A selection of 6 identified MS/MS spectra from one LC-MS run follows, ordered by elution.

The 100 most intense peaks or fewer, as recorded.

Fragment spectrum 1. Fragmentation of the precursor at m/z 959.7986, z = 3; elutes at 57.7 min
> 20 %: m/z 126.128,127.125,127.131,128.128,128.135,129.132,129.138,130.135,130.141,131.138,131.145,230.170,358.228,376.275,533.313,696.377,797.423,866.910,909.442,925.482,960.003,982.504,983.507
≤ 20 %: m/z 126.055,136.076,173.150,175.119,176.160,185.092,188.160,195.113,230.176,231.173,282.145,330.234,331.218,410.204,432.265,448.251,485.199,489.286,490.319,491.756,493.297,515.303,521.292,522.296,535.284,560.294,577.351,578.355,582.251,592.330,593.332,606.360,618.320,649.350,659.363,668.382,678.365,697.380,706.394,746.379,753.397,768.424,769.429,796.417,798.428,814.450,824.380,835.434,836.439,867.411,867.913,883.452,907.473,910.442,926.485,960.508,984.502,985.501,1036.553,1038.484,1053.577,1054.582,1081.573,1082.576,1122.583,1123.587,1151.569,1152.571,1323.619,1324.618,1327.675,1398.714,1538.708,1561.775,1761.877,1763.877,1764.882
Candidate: [+229.1629]-TTTYTQGVPPSQGDLEYQM[+15.9949]STTAR
Confidence: 0.99
Alternative assignments: n/a
Modified residues: a TMT 6/10/11-plex tag on the N-terminus and oxidation on M19; Formula: C119[13C]4H194N31[15N]O45S; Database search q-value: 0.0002; Protein's organism: Homo sapiens; Measured neutral mass: 2876.374 Da; Order taken from the database: P9-M19, T21-A23
Fragment ions: tag reporter at 126.128; cleaved tag at 230.170; b_7 at 982.504; tag reporter at 131.145; tag reporter at 127.131; tag reporter at 128.128; tag reporter at 128.135; tag reporter at 129.138; tag reporter at 129.132; b_3 at 533.313; tag reporter at 130.135; tag reporter at 131.138; tag reporter at 127.125; tag reporter at 130.141; b_4 at 696.377; b_7 iso1 at 983.507; b_5 at 797.423; b_6 at 925.482; y_8-64 at 909.442; a_8 at 1053.577; imm(Y) at 136.076; b_8 at 1081.573; y_12-64 at 1323.619; internal PPSQGD at 582.251; y_10-64 at 1151.569; a_4 at 668.382; b_2 at 432.265; y_5 at 535.284; y_6-64 at 618.320; a_5 at 769.429; b_4-18 at 678.365; b_6-18 at 907.473; b_6 iso1 at 926.485; y_1 at 175.119; y_9-64 at 1038.484; y_7-64 at 746.379; internal PPS at 282.145; b_3-18 at 515.303; b_5 iso1 at 798.428; b_4 iso1 at 697.380; y_8-64 iso1 at 910.442; y_14-64 at 1538.708; b_7 iso2 at 984.502; cleaved tag iso1 at 231.173; y_10-64 iso1 at 1152.571; b_8 iso1 at 1082.576; b_7 iso3 at 985.501; internal PSQGD at 485.199; y_4 at 448.251; internal PPSQ at 410.204; b_1 at 331.218; y_12-64 iso1 at 1324.618; a_8 iso1 at 1054.582

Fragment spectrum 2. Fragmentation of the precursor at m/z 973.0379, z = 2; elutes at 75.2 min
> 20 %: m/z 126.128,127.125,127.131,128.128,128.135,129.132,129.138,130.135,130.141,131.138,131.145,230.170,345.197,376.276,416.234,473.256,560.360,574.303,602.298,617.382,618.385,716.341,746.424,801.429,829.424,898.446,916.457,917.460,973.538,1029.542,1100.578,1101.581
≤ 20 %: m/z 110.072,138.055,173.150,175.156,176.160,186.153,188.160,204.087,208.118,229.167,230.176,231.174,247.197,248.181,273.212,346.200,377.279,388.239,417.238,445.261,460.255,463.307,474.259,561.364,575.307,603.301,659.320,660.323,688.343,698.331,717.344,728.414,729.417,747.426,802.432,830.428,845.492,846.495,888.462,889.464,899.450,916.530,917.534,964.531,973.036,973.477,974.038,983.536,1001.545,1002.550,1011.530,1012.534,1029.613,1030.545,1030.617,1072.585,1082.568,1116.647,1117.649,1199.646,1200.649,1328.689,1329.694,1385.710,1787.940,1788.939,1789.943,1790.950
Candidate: [+229.1629]-DAGEGGLSLAVEGPSK[+229.1629]
Confidence: 0.99
Alternative assignments: n/a
Modified residues: a TMT 6/10/11-plex tag on the N-terminus and a TMT 6/10/11-plex tag on K16; Formula: C78[13C]8H143N19[15N]2O29; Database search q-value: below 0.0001; Protein's organism: Homo sapiens; Measured neutral mass: 1944.061 Da; Order taken from the database: none
Fragment ions: tag reporter at 130.135; cleaved tag at 230.170; tag reporter at 128.135; tag reporter at 129.132; tag reporter at 129.138; tag reporter at 128.128; y_4 at 617.382; tag reporter at 127.131; tag reporter at 127.125; tag reporter at 131.138; tag reporter at 130.141; b_1 at 345.197; tag reporter at 126.128; b_8 at 916.457; b_6 at 716.341; tag reporter at 131.145; y_3 at 560.360; y_1 at 376.276; b_10 at 1100.578; b_7 at 829.424; b_4 at 602.298; y_5 at 746.424; y_4 iso1 at 618.385; b_10 iso1 at 1101.581; b_9 at 1029.542; b_3 at 473.256; a_7 at 801.429; b_2 at 416.234; b_8 iso1 at 917.460; b_8-18 at 898.446; a_4 at 574.303; y_6 at 845.492; y_7 at 916.530; b_5 at 659.320; a_2 at 388.239; b_9-18 at 1011.530; y_5-18 at 728.414; b_6 iso1 at 717.344; b_7 iso1 at 830.428; b_9 iso1 at 1030.545; b_8-18 iso1 at 899.450; y_5 iso1 at 747.426; b_11 at 1199.646; y_3 iso1 at 561.364; a_7 iso1 at 802.432; b_11 iso1 at 1200.649; a_8 at 888.462; y_9 at 1116.647; b_4 iso1 at 603.301; y_7 iso1 at 917.534; b_12 at 1328.689; a_9 at 1001.545; b_9-18 iso1 at 1012.534; b_12 iso1 at 1329.694; b_1 iso1 at 346.200; y_6 iso1 at 846.495; cleaved tag iso1 at 231.174; y_9 iso1 at 1117.649; a_4 iso1 at 575.307; precursor(2+) at 973.036; y_2 at 463.307; a_6 at 688.343; a_9 iso1 at 1002.550; y_5-18 iso1 at 729.417; a_10 at 1072.585; y_8 at 1029.613; y_1 iso1 at 377.279; y_8 iso1 at 1030.617; a_3 at 445.261; precursor-17(2+) at 964.531; b_2 iso1 at 417.238; b_5 iso1 at 660.323; a_8 iso1 at 889.464; b_10-18 at 1082.568; b_6-18 at 698.331; b_13 at 1385.710; b_3 iso1 at 474.259

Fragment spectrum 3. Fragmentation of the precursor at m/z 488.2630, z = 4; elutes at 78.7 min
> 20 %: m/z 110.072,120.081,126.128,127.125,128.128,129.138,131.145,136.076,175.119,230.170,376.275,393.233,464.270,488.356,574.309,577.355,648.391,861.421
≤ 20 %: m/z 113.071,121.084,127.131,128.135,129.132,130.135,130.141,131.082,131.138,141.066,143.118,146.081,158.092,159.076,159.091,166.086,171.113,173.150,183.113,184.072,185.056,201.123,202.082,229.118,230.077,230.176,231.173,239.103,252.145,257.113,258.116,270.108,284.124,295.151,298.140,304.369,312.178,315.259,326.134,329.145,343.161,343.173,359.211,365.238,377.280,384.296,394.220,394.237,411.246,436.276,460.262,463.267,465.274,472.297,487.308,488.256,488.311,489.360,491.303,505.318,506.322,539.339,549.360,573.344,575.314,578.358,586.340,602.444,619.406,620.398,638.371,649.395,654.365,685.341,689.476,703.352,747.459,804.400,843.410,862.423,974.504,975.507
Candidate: [+229.1629]-YAIAVNDLGTEYVHR
Confidence: 0.99
Alternative assignments: n/a
Modified residues: a TMT 6/10/11-plex tag on the N-terminus; Formula: C85[13C]4H137N22[15N]O26; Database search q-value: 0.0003; Protein's organism: Homo sapiens; Measured neutral mass: 1949.023 Da; Order taken from the database: N6-D7
Fragment ions: b_2 at 464.270; b_3 at 577.355; cleaved tag at 230.170; b_4 at 648.391; tag reporter at 126.128; b_1 at 393.233; y_1 at 175.119; tag reporter at 131.145; tag reporter at 127.125; y_7 at 861.421; imm(H) at 110.072; y_4 at 574.309; tag reporter at 128.128; tag reporter at 129.138; imm(Y) at 136.076; a_2 at 436.276; tag reporter at 128.135; internal DL-28 at 201.123; tag reporter at 127.131; y_2 at 312.178; internal ND at 230.077; tag reporter at 130.141; y_3 at 411.246; y_5 at 703.352; tag reporter at 129.132; b_2 iso1 at 465.274; internal AV-28 at 143.118; b_3 iso1 at 578.358; y_7 iso1 at 862.423; tag reporter at 131.138; tag reporter at 130.135; a_1 at 365.238; a_3 at 549.360; y_2-17 at 295.151; internal DL at 229.118; internal ND-28 at 202.082; y_6 at 804.400; b_4 iso1 at 649.395; y_7-18 at 843.410; internal GT-18 at 141.066; y_8 at 974.504; y_4 iso1 at 575.314; internal GT at 159.076; internal AV at 171.113; y_1-17 at 158.092; b_1 iso1 at 394.237; internal GT-28 at 131.082; internal NDL at 343.161; y_5-18 at 685.341; y_5-18(2+) at 343.173; internal VND at 329.145; y_8 iso1 at 975.507; cleaved tag iso1 at 231.173; b_5 at 747.459; y_3-17 at 394.220; a_4 at 620.398

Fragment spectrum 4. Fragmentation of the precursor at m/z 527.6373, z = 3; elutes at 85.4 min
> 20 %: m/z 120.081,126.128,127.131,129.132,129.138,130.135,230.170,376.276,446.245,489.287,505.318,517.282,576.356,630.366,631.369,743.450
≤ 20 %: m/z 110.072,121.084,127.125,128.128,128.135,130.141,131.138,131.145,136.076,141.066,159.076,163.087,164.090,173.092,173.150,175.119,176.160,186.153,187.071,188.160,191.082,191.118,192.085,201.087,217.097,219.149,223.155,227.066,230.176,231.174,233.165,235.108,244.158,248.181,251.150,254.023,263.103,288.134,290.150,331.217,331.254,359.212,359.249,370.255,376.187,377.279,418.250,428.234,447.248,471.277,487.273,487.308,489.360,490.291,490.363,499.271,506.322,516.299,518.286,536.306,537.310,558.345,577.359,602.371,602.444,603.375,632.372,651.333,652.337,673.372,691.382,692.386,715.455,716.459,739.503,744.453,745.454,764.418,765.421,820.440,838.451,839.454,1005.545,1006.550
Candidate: [+229.1629]-ESALLFDAEK[+229.1629]
Confidence: 0.99
Alternative assignments: n/a
Modified residues: a TMT 6/10/11-plex tag on the N-terminus and a TMT 6/10/11-plex tag on K10; Formula: C66[13C]8H119N13[15N]2O22; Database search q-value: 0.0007; Protein's organism: Homo sapiens; Measured neutral mass: 1579.890 Da; Order taken from the database: none
Fragment ions: imm(F) at 120.081; b_4 at 630.366; b_3 at 517.282; y_1 at 376.276; cleaved tag at 230.170; tag reporter at 126.128; y_2 at 505.318; y_3 at 576.356; b_2 at 446.245; b_5 at 743.450; a_3 at 489.287; tag reporter at 127.131; b_4 iso1 at 631.369; tag reporter at 129.138; tag reporter at 129.132; tag reporter at 130.135; y_4 at 691.382; tag reporter at 128.135; tag reporter at 127.125; tag reporter at 131.138; tag reporter at 128.128; a_4 at 602.371; tag reporter at 130.141; tag reporter at 131.145; b_3 iso1 at 518.286; b_1 at 359.212; internal FD at 263.103; b_5 iso1 at 744.453; imm(F) iso1 at 121.084; y_1 iso1 at 377.279; y_2-18 at 487.308; internal SA at 159.076; y_2 iso1 at 506.322; internal FD-28 at 235.108; y_3 iso1 at 577.359; b_3-18 at 499.271; y_5 at 838.451; y_4 iso1 at 692.386; a_5 at 715.455; a_2 at 418.250; b_2 iso1 at 447.248; a_1 at 331.217; a_3 iso1 at 490.291; a_4 iso1 at 603.375; b_4 iso2 at 632.372; internal AE-28 at 173.092; y_4-18 at 673.372; b_7 at 1005.545; internal DA at 187.071; y_5 iso1 at 839.454; cleaved tag iso1 at 231.174; b_2-18 at 428.234; internal AE at 201.087; y_3-18 at 558.345; y_1-17 at 359.249; y_2-18(2+) at 244.158; internal LFD at 376.187; a_5 iso1 at 716.459; y_5-18 at 820.440; b_5 iso2 at 745.454; internal SA-18 at 141.066; b_7 iso1 at 1006.550

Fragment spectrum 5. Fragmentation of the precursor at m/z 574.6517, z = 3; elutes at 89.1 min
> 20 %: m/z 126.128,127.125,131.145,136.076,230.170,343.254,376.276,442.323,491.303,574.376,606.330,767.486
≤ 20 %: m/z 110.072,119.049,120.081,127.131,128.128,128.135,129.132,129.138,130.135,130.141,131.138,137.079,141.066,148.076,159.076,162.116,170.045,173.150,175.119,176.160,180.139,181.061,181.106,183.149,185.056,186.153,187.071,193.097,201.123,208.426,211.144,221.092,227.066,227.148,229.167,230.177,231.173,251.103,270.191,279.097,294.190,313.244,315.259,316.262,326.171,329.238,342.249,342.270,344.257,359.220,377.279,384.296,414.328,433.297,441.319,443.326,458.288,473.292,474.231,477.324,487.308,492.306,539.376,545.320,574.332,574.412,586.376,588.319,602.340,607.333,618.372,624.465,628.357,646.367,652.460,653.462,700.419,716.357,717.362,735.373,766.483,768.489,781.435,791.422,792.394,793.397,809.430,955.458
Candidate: [+229.1629]-LVPLDYGEDDK[+229.1629]
Confidence: 0.99
Alternative assignments: n/a
Modified residues: a TMT 6/10/11-plex tag on the N-terminus and a TMT 6/10/11-plex tag on K11; Formula: C72[13C]8H126N14[15N]2O25; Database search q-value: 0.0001; Protein's organism: Homo sapiens; Measured neutral mass: 1720.933 Da; Order taken from the database: none
Fragment ions: imm(Y) at 136.076; b_2 at 442.323; tag reporter at 126.128; cleaved tag at 230.170; b_1 at 343.254; b_5 at 767.486; y_1 at 376.276; tag reporter at 131.145; tag reporter at 127.125; y_3 at 606.330; y_2 at 491.303; tag reporter at 128.135; tag reporter at 128.128; a_1 at 315.259; tag reporter at 129.138; tag reporter at 130.135; tag reporter at 129.132; tag reporter at 127.131; y_5 at 792.394; internal PLD at 326.171; tag reporter at 130.141; b_5 iso1 at 768.489; tag reporter at 131.138; a_2 at 414.328; internal DY-28 at 251.103; b_2 iso1 at 443.326; b_4 at 652.460; internal GE-28 at 159.076; internal GE at 187.071; y_4 at 735.373; internal PL-28 at 183.149; y_1 iso1 at 377.279; y_3 iso1 at 607.333; imm(Y) iso1 at 137.079; y_2-18 at 473.292; internal YG at 221.092; b_1 iso1 at 344.257; y_4-18 at 717.362; a_4 at 624.465; y_2 iso1 at 492.306; y_3-18 at 588.319; cleaved tag iso1 at 231.173; internal PL at 211.144; b_3 at 539.376; internal YG-28 at 193.097; y_5 iso1 at 793.397; a_1 iso1 at 316.262; internal DY at 279.097; b_4 iso1 at 653.462; y_6 at 955.458

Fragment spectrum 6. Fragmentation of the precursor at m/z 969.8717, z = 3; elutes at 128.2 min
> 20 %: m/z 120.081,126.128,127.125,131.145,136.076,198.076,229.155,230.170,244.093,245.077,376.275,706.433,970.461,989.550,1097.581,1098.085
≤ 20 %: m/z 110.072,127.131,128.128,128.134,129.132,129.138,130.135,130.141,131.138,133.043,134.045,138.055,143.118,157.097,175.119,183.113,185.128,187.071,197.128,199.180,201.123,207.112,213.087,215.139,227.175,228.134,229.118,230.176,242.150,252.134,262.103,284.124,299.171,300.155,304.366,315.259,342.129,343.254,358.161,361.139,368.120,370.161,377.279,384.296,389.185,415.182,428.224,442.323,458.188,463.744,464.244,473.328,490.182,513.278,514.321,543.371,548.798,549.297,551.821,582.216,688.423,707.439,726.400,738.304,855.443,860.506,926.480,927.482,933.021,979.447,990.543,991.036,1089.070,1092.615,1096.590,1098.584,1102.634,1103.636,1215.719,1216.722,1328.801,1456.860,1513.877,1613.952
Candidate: [+229.1629]-IVTYPGELLLQGVHDDVDIILLQD
Confidence: 0.99
Alternative assignments: n/a
Modified residues: a TMT 6/10/11-plex tag on the N-terminus; Formula: C130[13C]4H216N29[15N]O41; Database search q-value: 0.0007; Protein's organism: Homo sapiens; Measured neutral mass: 2906.593 Da; Order taken from the database: P5-G6, V13-D15, D16-D18
Fragment ions: tag reporter at 131.145; cleaved tag at 230.170; b_18(2+) iso1 at 1098.085; imm(Y) at 136.076; b_4 at 706.433; tag reporter at 126.128; b_18(2+) at 1097.581; y_2-18 at 244.093; b_7 at 989.550; y_2-17 at 245.077; tag reporter at 127.125; tag reporter at 128.134; tag reporter at 131.138; b_3 at 543.371; tag reporter at 128.128; tag reporter at 129.138; tag reporter at 127.131; tag reporter at 130.135; tag reporter at 130.141; tag reporter at 129.132; b_8 at 1102.634; b_9 at 1215.719; imm(H) at 110.072; internal PGE at 284.124; b_18(2+) iso2 at 1098.584; b_1 at 343.254; y_1 at 134.045; y_2 at 262.103; b_2 at 442.323; b_9 iso1 at 1216.722; a_1 at 315.259; b_4-18 at 688.423; internal GEL at 300.155; b_4 iso1 at 707.439; b_6 at 860.506; b_8 iso1 at 1103.636; internal HDD at 368.120; b_10 at 1328.801; b_11 at 1456.860; y_3-17 at 358.161; b_12 at 1513.877; b_15(2+) at 933.021; b_18-17(2+) at 1089.070; internal LQG at 299.171

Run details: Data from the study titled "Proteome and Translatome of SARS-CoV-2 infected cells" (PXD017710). The sample was prepared from Homo sapiens. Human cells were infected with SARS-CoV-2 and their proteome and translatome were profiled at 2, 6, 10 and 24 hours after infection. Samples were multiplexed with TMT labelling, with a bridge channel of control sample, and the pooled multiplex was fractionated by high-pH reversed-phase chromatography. The sample: run type: fraction series; material: cells; fraction: 3. Proteolytic enzyme: trypsin. Fragmentation: HCD; instrument: Q Exactive HF.